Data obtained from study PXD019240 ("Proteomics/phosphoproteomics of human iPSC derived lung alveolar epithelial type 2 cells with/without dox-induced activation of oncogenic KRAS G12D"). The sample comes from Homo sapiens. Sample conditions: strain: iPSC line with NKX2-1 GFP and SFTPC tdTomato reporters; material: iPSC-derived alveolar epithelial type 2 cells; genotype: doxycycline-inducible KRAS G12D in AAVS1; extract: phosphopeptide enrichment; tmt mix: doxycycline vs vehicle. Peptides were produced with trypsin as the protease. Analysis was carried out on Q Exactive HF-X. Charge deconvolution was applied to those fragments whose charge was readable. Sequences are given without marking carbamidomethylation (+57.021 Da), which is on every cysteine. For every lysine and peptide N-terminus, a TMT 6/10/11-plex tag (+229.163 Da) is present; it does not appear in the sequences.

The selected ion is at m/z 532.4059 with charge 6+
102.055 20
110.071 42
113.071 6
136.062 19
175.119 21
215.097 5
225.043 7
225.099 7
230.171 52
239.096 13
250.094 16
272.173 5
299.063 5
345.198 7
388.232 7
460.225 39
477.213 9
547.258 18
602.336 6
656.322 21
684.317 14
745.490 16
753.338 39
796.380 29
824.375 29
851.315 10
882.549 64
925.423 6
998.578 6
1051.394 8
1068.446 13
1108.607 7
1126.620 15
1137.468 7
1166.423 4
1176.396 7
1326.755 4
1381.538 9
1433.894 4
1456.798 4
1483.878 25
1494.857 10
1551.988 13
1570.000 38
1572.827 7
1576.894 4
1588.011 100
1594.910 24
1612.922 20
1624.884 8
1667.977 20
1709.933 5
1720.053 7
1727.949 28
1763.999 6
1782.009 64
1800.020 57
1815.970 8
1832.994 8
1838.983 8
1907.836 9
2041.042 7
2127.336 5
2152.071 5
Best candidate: DDSHS[+79.9663]AEDS[+79.9663]EDEKEDHKNVR
Confidence: high, 99%
Modified residues: phosphorylation on S5 and phosphorylation on S9 | Elemental formula: C115[13C]12H202N33[15N]3O55P2 | Calculated monoisotopic mass: 3188.3905 Da | Explained intensity: 53% | From protein: Nuclear ubiquitous casein and cyclin-dependent kinase substrate 1 (NUCKS1, Q9H1E3) | Residues: 71-90 | Species: Homo sapiens
What each peak is: 175.119 (y1+), 388.232 (y3+), 745.490 (y4+), 882.549 (y5+), 1126.620 (y7+), 1483.878 (y8+), 1612.922 (y9+), 1727.949 (y10+), 345.198 (b1+), 460.225 (b2+), 547.258 (b3+), 684.317 (b4+), 851.315 (b5+), 1051.394 (b7+), 1166.423 (b8+), 1108.607 (y7-H2O+), 1594.910 (y9-H2O+), 1709.933 (y10-H2O+), 1838.983 (y11-H2O+), 2041.042 (y13-H3PO4+), 753.338 (b5-H3PO4+), 824.375 (b6-H3PO4+), 477.213 (b7-H3PO4++), 1068.446 (b8-H3PO4+), 656.322 (a4+), 225.099 (internal SH), 602.336 (internal DEK), 102.055 (Imm-E), 110.071 (Imm-H), 230.171 (tag ion)